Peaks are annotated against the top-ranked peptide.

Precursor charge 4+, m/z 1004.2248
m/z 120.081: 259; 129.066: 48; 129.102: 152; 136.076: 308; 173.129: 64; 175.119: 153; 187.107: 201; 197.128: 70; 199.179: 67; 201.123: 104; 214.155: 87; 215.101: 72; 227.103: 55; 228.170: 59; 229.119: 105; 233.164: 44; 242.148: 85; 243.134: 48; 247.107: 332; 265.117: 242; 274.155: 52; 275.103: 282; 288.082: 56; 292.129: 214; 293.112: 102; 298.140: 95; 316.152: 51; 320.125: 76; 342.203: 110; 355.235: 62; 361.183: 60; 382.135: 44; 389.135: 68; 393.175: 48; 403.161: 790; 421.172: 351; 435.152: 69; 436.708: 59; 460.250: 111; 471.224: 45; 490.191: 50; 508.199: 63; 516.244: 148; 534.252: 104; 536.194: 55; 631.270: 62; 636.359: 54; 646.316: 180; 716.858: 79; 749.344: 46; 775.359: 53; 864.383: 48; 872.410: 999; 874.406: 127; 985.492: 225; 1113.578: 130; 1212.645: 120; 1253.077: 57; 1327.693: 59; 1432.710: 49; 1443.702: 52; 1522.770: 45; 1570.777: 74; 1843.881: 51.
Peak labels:
y1 +R: 175.119
y3 +GE: 361.183
y4 +V: 460.250
y6 +GE: 646.316
y7 +E: 775.359
y8 +P: 872.410
y8²⁺: 436.708
y9 +L: 985.492
y10 +K: 1113.578
y11 +V: 1212.645
y12 +D: 1327.693
y14 +KD: 1570.777
y23²⁺: 1253.077
b2 +EY: 293.112
b3 +Q: 421.172
b4 +L: 534.252
b2-H2O: 275.103
b3-H2O: 403.161
b4-H2O: 516.244
a2: 265.117
a3: 393.175
int(AG): 129.066
int(VT-CO): 173.129
int(DV-CO): 187.107
int(VT): 201.123
int(QL-CO): 214.155
int(DV): 215.101
int(PE): 227.103
int(VK): 228.170
int(LD): 229.119
int(QL): 242.148
int(DDG): 288.082
int(YQ): 292.129
int(DVT-H2O): 298.140
int(DVT): 316.152
int(DGF): 320.125
int(LLD): 342.203
int(QLL): 355.235
int(DDGF): 435.152
imm F: 120.081
imm Y: 136.076
Top candidate: EYQLLDVTDDGFLSLM[+15.9949]DEAGNTKDDVKLPEGEVGER, 0.90
PTMs: oxidation on M16; Formula: C171H269N43O66S; Mass error: -0.9 ppm; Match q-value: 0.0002; From protein: Eukaryotic translation initiation factor eIF-5A (AFUA_1G04070, Q4WK14); Order not fixed by the main ion series: E1-Y2, L5-L13, S14-T22, K23-D24, G31-E32, G34-E35

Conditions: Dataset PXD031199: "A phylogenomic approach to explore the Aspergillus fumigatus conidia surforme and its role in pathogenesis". Sample details: material: conidial surface peptides (trypsin shaving); medium: potato dextrose agar. Protease used: trypsin. The mass spectrometer was Q Exactive HF.